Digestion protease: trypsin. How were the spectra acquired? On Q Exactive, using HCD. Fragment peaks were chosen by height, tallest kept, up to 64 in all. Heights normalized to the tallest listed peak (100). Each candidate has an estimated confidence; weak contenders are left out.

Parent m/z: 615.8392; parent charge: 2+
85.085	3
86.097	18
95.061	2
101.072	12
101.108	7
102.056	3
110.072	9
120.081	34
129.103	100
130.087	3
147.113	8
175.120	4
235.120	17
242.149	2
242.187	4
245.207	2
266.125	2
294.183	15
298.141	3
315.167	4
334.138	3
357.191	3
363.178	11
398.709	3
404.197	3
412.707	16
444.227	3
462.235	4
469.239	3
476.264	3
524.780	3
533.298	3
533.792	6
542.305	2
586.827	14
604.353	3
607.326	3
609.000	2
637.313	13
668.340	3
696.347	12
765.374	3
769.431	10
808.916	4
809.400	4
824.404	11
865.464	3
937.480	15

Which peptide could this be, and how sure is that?
1) KGEFPHQLKF [firm]

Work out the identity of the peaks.
294.183 (y2), 769.431 (y6), 315.167 (b3), 462.235 (b4), 696.347 (b6), 824.404 (b7), 412.707 (b7^2+), 937.480 (b8), 533.298 (b9^2+), 298.141 (b3-17), 444.227 (b4-18), 404.197 (b7-17^2+), 524.780 (b9-17^2+), 101.108 (a1), 607.326 (precursor-17^2+), 235.120 (int(PH)), 242.149 (int(QL)), 242.187 (int(LK)), 266.125 (int(HQ)), 334.138 (int(GEF)), 363.178 (int(PHQ)), 476.264 (int(PHQL)), 604.353 (int(PHQLK)), 86.097 (imm(L/I)), 101.072 (imm(Q)), 102.056 (imm(E)), 110.072 (imm(H)), 120.081 (imm(F))

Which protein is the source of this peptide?
Large ribosomal subunit protein eL6 (rpl6, Q54D63), residues 227 to 236.

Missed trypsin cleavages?
2, located after K1 and K9.